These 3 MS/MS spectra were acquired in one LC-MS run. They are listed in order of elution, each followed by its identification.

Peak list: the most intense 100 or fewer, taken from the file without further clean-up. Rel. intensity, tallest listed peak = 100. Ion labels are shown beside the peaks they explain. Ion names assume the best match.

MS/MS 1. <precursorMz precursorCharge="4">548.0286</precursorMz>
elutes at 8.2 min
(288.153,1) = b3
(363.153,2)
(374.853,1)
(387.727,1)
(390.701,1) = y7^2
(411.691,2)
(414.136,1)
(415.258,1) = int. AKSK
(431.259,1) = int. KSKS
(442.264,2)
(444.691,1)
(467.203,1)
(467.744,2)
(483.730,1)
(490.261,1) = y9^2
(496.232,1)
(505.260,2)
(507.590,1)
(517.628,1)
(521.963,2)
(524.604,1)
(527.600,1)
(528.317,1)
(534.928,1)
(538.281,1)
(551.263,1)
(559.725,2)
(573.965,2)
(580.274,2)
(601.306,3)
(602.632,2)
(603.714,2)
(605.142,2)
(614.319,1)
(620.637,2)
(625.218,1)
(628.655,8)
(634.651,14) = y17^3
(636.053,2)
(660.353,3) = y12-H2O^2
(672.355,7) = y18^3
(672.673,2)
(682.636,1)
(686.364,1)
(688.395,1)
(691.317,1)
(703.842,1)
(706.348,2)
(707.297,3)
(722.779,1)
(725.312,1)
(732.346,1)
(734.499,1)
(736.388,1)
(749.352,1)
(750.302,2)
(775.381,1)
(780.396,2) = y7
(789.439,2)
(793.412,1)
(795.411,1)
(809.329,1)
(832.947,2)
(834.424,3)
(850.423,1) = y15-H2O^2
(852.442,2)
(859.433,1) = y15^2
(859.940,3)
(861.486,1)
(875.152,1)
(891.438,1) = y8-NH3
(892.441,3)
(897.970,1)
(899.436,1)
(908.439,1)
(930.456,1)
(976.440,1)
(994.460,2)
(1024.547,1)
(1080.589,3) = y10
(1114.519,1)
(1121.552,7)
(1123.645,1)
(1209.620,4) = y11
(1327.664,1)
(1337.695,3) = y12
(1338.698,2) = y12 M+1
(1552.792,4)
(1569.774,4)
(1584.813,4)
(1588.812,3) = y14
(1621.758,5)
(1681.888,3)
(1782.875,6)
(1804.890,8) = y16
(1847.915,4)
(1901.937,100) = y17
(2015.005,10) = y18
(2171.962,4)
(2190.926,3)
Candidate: SSLPSENHKETAKSKSKETT
Chance of being right: 90%
Monoisotopic mass: 2188.0972 Da; Matched intensity: 52%; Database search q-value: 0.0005

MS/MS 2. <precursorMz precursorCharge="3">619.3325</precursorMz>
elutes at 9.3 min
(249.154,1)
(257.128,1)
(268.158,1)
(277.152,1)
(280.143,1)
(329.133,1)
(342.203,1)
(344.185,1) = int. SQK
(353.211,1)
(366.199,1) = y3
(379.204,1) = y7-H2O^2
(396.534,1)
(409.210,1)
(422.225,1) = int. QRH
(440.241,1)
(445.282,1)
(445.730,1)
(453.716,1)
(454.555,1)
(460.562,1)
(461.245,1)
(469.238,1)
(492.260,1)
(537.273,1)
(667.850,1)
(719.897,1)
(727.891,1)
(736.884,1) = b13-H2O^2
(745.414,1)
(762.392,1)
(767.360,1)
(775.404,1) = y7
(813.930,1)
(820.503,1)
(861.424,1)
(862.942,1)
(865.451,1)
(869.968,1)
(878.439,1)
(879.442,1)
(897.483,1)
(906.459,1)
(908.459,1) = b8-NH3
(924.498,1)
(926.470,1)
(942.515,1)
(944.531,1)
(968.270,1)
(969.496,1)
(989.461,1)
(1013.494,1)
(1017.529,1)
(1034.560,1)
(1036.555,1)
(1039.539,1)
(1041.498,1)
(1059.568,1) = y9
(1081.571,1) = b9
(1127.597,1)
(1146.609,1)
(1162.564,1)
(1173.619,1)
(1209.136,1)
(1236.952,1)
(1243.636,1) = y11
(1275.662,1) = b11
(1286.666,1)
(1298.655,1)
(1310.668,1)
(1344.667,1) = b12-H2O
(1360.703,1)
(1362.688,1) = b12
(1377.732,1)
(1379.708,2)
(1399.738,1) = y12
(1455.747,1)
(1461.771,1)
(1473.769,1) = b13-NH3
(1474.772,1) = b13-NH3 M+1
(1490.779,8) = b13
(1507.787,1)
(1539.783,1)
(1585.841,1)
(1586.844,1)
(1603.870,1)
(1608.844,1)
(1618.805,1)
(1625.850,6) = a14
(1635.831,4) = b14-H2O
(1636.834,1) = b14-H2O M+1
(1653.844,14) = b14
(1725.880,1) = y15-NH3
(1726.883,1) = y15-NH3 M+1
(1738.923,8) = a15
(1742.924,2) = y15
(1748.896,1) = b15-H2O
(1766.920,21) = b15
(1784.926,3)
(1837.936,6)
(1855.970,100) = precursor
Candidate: [Acetyl]-ASQKRPSQRHGSKYLA
Chance of being right: 90%
Monoisotopic mass: 1854.9813 Da; Matched intensity: 90%; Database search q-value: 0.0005

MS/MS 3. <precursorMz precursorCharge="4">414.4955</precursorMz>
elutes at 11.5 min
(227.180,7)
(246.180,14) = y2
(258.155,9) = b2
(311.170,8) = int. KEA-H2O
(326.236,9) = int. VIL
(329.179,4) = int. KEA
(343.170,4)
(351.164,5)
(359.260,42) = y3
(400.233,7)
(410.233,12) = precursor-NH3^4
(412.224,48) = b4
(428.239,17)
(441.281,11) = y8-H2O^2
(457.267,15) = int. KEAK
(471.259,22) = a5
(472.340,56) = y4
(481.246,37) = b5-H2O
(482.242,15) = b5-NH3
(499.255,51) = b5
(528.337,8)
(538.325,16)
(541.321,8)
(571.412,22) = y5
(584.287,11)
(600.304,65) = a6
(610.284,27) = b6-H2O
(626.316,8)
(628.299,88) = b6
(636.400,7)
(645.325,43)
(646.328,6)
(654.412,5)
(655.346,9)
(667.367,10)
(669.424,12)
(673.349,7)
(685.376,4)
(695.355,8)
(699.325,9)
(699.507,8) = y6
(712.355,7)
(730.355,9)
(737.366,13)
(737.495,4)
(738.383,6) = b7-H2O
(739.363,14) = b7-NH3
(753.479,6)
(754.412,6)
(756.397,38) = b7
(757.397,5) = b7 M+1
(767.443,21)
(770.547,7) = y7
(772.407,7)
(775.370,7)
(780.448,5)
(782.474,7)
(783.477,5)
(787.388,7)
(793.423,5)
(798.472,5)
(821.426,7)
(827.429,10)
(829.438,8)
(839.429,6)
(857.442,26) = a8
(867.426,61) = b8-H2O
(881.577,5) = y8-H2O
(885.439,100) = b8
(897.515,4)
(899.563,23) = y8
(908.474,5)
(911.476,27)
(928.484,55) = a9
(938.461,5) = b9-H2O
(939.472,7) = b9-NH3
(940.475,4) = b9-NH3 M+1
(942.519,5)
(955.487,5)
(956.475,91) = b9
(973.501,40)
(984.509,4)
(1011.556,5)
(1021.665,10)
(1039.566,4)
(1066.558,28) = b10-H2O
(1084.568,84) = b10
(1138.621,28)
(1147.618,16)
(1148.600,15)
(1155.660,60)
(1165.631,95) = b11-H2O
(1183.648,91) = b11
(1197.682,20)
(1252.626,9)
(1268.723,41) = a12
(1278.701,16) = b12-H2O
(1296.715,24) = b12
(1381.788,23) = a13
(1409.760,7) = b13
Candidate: RTPGSEKEAKVILVK
Chance of being right: 99%
Monoisotopic mass: 1653.9778 Da; Matched intensity: 70%; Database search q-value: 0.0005

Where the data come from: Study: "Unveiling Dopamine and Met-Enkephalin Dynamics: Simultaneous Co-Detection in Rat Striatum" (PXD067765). Species sampled: Rattus norvegicus. Fast-scan cyclic voltammetry at carbon microelectrodes was used to co-detect dopamine and met-enkephalin release in rat striatal slices under electrical stimulation of varying parameters. Peptides released from slices were captured on C18 microbeads and analysed by mass spectrometry to validate the enkephalin signals. Released neuropeptides captured on C18 microbeads placed on striatal slices, eluted and analysed by nanoLC-nanoESI-TIMS-MS/MS on a Bruker timsTOF Pro 2. Recorded for this sample: material: striatal slice releasate; extract: C18 microbead capture. A protease was not used on the sample before the peptides were measured. These spectra were measured on timsTOF Pro 2.